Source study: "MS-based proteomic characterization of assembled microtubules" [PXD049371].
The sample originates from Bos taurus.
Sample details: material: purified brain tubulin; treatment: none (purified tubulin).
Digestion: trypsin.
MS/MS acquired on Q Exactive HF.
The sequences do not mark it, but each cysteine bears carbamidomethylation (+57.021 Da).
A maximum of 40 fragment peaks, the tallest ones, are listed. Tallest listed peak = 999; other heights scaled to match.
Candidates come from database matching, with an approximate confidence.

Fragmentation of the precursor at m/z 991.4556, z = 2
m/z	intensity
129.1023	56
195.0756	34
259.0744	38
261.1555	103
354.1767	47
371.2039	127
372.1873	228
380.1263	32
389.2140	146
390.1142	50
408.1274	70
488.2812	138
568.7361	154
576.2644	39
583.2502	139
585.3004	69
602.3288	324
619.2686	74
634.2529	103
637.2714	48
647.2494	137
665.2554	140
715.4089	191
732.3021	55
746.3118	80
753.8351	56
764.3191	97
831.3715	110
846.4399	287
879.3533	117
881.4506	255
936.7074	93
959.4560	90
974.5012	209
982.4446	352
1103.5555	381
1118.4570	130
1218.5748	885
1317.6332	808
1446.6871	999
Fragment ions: 129.1023 [y1-H2O+], 259.0744 [b2-H2O+], 261.1555 [y2+], 371.2039 [y3-H2O+], 372.1873 [y3-NH3+], 380.1263 [a3+], 389.2140 [y3+], 390.1142 [b3-H2O+], 408.1274 [b3+], 488.2812 [y4+], 568.7361 [b9++], 585.3004 [y5-NH3+], 602.3288 [y5+], 634.2529 [b10++], 637.2714 [a5+], 647.2494 [b5-H2O+], 665.2554 [b5+], 715.4089 [y6+], 746.3118 [b6-H2O+], 764.3191 [b6+], 846.4399 [y7+], 879.3533 [b7+], 959.4560 [p-CH4SO++], 974.5012 [y8+], 982.4446 [p-H2O++], 1103.5555 [y9+], 1118.4570 [b9-H2O+], 1218.5748 [y10+], 1317.6332 [y11+], 1446.6871 [y12+]
Top candidate: [+42.0106]-M[+15.9949]SMKEVDEQMLNVQNK
Posterior probability: 55%
Runners-up: [+42.0106]-MSM[+15.9949]KEVDEQMLNVQNK, probability 35%
Same sequence; the site is what is uncertain.